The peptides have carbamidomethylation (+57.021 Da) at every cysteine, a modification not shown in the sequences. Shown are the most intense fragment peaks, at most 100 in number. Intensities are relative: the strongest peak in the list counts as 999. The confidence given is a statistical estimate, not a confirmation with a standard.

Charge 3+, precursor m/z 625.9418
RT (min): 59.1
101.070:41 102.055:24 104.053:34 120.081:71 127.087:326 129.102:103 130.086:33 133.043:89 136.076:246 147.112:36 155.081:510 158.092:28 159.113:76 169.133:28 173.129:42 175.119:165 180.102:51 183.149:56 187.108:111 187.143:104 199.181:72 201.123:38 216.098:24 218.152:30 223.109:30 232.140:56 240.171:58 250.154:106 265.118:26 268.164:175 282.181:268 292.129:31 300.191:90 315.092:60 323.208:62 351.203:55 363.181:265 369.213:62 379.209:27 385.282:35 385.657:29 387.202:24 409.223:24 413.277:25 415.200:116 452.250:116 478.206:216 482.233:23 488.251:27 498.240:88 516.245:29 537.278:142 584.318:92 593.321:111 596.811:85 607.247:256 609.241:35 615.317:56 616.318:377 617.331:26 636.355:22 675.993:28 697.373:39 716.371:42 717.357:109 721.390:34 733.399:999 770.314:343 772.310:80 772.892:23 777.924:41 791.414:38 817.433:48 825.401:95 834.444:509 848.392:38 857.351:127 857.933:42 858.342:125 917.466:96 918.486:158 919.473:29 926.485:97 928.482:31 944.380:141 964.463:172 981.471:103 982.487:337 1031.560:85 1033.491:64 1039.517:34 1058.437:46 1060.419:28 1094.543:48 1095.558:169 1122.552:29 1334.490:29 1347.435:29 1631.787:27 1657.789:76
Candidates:
* VSLIGSCTNSSYEDMGR (fairly high, 90%)
Calculated monoisotopic mass: 1874.8139 Da; Explained intensity: 27%; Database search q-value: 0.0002; Protein's organism: Drosophila melanogaster; Precursor neutral mass: 1874.804 Da; Residues whose order the peaks leave open: V1-S2, G5-C7
Assigned peaks:
- 102.055: imm. E
- 104.053: imm. M
- 133.043: imm. C(cam)
- 136.076: imm. Y
- 158.092: y1-NH3
- 159.113: a2
- 175.119: y1
- 187.108: b2
- 232.140: y2
- 282.181: b3-H2O
- 300.191: b3
- 363.181: y3
- 385.282: a4
- 385.657: y6++
- 413.277: b4
- 478.206: y4
- 607.247: y5
- 717.357: b7
- 770.314: y6
- 857.351: y7
- 944.380: y8
- 1058.437: y9
Apparently also in the isolation window: GPLM(+15.99)TPVGTGFR (2+, m/z 624.82): b2 155.081, b3 268.164, y3 379.209, b4 415.200, b5 516.245, y5 537.278, y7 733.399, y8 834.444

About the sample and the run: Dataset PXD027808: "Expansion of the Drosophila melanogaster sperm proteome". The material is from Drosophila melanogaster. Digestion was done with trypsin. Acquisition instrument: Q Exactive.